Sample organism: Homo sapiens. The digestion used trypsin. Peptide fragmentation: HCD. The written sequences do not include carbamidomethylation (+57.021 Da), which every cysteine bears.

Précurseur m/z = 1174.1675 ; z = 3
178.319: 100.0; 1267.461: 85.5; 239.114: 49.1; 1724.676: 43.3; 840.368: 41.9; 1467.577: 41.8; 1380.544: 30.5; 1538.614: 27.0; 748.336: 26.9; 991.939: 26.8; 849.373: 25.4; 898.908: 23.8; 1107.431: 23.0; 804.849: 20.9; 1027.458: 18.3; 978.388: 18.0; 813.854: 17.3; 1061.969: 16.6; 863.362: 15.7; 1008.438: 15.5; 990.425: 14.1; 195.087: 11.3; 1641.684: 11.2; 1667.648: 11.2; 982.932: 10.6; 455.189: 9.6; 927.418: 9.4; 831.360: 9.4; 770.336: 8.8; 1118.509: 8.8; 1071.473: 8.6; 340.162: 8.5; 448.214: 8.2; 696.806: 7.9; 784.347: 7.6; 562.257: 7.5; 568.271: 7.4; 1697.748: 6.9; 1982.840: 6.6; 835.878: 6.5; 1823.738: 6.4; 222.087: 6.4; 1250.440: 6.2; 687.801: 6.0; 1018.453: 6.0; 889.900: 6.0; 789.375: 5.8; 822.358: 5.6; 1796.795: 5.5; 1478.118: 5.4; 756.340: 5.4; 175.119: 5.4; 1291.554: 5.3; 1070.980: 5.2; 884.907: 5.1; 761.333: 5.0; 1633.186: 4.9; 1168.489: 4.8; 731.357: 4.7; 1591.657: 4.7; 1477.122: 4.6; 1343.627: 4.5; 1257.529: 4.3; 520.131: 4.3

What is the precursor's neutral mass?
(m/z − 1.00728) × 3 = 3519.481 Da.

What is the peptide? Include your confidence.
THTN(deam)ISESHPN(deam)ATFSAVGEASICEDDWNSGER [firm]

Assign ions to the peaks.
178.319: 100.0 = none; 1267.461: 85.5 = y_10; 239.114: 49.1 = b_2; 1724.676: 43.3 = y_15; 840.368: 41.9 = b_16-H2O++; 1467.577: 41.8 = y_12; 1380.544: 30.5 = y_11; 1538.614: 27.0 = y_13; 748.336: 26.9 = y_6; 991.939: 26.8 = b_19++; 849.373: 25.4 = b_16++; 898.908: 23.8 = b_17++; 1107.431: 23.0 = y_9; 804.849: 20.9 = b_15-H2O++; 1027.458: 18.3 = b_20++; 978.388: 18.0 = y_8; 813.854: 17.3 = b_15++; 1061.969: 16.6 = b_21-H2O++; 863.362: 15.7 = y_7; 1008.438: 15.5 = b_9; 990.425: 14.1 = b_9-H2O; 195.087: 11.3 = none; 1641.684: 11.2 = y_30++; 1667.648: 11.2 = y_14; 982.932: 10.6 = b_19-H2O++; 455.189: 9.6 = b_4; 927.418: 9.4 = b_18++; 831.360: 9.4 = none; 770.336: 8.8 = b_14++; 1118.509: 8.8 = b_22-H2O++; 1071.473: 8.6 = b_21++ iso1; 340.162: 8.5 = b_3; 448.214: 8.2 = y_4; 696.806: 7.9 = b_13++; 784.347: 7.6 = b_7; 562.257: 7.5 = y_5; 568.271: 7.4 = b_5; 1697.748: 6.9 = b_16; 1982.840: 6.6 = none; 835.878: 6.5 = none; 1823.738: 6.4 = y_16; 222.087: 6.4 = none; 1250.440: 6.2 = y_10-NH3; 687.801: 6.0 = b_13-H2O++; 1018.453: 6.0 = b_20-H2O++; 889.900: 6.0 = b_17-H2O++; 789.375: 5.8 = none; 822.358: 5.6 = none; 1796.795: 5.5 = b_17; 1478.118: 5.4 = none; 756.340: 5.4 = none; 175.119: 5.4 = y_1; 1291.554: 5.3 = b_12; 1070.980: 5.2 = b_21++; 884.907: 5.1 = none; 761.333: 5.0 = b_14-H2O++; 1633.186: 4.9 = y_30-NH3++; 1168.489: 4.8 = precursor-NH3+++; 731.357: 4.7 = none; 1591.657: 4.7 = none; 1477.122: 4.6 = y_27++; 1343.627: 4.5 = none; 1257.529: 4.3 = none; 520.131: 4.3 = int(CEDD)